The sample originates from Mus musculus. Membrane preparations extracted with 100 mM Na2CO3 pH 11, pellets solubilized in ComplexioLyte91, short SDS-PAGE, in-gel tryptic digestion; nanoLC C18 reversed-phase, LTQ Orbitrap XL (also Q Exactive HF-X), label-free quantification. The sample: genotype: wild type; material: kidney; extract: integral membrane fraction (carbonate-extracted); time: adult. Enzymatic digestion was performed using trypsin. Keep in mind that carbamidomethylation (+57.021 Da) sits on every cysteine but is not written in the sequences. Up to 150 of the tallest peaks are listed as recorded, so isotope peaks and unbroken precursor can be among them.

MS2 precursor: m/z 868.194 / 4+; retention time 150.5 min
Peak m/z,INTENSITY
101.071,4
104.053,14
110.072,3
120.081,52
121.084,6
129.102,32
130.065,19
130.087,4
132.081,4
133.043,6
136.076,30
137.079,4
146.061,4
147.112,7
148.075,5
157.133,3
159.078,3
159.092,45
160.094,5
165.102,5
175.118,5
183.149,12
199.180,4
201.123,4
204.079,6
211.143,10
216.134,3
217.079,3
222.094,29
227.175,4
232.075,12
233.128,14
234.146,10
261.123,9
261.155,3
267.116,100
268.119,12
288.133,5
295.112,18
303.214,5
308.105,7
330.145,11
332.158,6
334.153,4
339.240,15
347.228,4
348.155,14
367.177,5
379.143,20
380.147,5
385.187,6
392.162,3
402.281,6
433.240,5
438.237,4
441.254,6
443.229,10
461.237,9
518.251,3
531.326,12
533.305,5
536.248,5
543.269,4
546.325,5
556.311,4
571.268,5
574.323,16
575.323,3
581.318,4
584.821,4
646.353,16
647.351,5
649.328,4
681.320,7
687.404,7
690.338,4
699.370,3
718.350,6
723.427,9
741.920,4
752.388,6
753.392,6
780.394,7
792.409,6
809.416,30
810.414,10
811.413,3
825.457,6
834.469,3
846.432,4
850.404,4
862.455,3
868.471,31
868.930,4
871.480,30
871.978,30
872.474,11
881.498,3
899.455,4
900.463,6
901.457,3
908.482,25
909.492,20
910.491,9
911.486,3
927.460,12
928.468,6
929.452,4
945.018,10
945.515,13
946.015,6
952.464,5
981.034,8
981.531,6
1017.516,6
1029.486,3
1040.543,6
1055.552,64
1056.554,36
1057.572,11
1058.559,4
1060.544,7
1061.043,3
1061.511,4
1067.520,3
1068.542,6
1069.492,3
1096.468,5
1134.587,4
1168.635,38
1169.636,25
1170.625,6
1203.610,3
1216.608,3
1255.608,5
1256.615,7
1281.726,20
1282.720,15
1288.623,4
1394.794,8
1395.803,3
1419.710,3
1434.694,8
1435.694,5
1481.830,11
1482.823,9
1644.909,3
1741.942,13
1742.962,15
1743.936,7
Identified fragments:
147.112: y1 +K
303.214: y2 +R
402.281: y3 +V
531.326: y4 +E
646.353: y5 +D
809.416: y6 +Y
908.482: y7 +V
1055.552: y8 +F
1168.635: y9 +I
584.821: y9++
1281.726: y10 +L
1394.794: y11 +L
1481.830: y12 +S
1644.909: y13 +Y
1741.942: y14 +P
871.480: y14++
581.318: y14+++
945.018: y15++ +F
1060.544: y17++ +CA
295.112: b2 +MY
392.162: b3 +P
1017.516: b8
1203.610: b9 +W
129.102: y1-H2O
130.087: y1-NH3
1029.486: b16-H2O++
267.116: a2
183.149: PL-CO internal
199.180: LL-CO internal
201.123: SL internal
204.079: CA-CO internal
211.143: PL internal
227.175: LL internal
232.075: CA internal
233.128: YP-CO internal
261.123: YP internal
288.133: TW internal
308.105: FC internal
330.145: PYS-H2O internal
334.153: WF internal
339.240: PLK internal
348.155: PYS internal
367.177: PTW-H2O internal
379.143: FCA internal
385.187: PTW internal
461.237: PYSL internal
571.268: PTWW internal
574.323: PYSLL internal
687.404: PYSLLI internal
104.053: imm M
120.081: imm F
133.043: imm C(cam)
136.076: imm Y
159.092: imm W
121.084: imm F iso1
137.079: imm Y iso1
160.094: imm W iso1
268.119: a2 iso1
380.147: FCA internal iso1
575.323: PYSLL internal iso1
647.351: y5 iso1
810.414: y6 iso1
811.413: y6 iso2
871.978: y14++ iso1
872.474: y14++ iso2
909.492: y7 iso1
910.491: y7 iso2
911.486: y7 iso3
945.515: y15++ iso1
946.015: y15++ iso2
1056.554: y8 iso1
1061.043: y17++ iso1
1169.636: y9 iso1
1282.720: y10 iso1
1395.803: y11 iso1
1482.823: y12 iso1
Likeliest peptide: MYPLKPTWWFCAFPYSLLIFVYDEVRK
Estimated probability: 99%
Elemental formula: C172H241N35O38S2
Monoisotopic mass: 3468.7443 Da
Bonds covered: 20 of 26
From protein: Sodium/potassium-transporting ATPase subunit alpha-1 (Atp1a1, Q8VDN2)
Species: Mus musculus
Apparently also in the isolation window: YSVWIGGSILASLSTFQQMWISK, 3+, precursor 868.12. Ions: y2 234.146, y3 347.228, y4 533.305, b4 536.248, y6 792.409, b8 850.404, y10 1255.608